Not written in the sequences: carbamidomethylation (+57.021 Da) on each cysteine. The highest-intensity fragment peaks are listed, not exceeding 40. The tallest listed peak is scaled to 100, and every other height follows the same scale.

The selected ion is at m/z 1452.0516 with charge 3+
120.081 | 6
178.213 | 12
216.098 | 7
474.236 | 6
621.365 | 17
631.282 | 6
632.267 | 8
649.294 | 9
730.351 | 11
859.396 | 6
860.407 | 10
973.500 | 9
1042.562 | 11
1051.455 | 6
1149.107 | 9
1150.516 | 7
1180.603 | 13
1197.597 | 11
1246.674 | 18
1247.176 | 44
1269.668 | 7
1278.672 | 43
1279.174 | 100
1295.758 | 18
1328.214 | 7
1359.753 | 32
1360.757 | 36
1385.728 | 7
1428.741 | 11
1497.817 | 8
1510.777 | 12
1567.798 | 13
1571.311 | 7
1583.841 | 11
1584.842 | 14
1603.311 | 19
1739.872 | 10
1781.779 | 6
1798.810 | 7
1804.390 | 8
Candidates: no reliable match

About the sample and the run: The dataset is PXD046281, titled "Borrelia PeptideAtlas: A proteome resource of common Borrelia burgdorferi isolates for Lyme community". Sample: Borreliella burgdorferi.